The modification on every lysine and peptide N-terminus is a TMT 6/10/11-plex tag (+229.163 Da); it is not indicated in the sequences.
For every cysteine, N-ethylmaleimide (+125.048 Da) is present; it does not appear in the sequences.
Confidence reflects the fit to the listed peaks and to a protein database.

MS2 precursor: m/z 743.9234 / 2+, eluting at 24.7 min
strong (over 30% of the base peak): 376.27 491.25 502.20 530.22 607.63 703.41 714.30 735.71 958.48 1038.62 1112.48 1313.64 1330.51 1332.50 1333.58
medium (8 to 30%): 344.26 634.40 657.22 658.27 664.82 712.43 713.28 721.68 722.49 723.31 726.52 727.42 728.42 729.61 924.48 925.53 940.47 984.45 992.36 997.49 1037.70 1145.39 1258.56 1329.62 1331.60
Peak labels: {"y8": 924.48, "y9": 1037.70, "b4": 634.40, "b9²⁺": 607.63}
Matches:
  GYLAQLSHNVR [90%]
PTMs: only the fixed ones
Monoisotopic mass: 1485.8255 Da
Precursor error: +4.5 ppm
Protein: Divergent protein kinase domain 2A (Dipk2a, Q3USZ8)
Position in protein: 420-430
Species: Mus musculus

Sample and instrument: The specimen is from Mus musculus. Protein cleavage by trypsin. Instrument: LTQ Orbitrap Velos, CID. The fragment scans are low resolution (about ±0.5 m/z).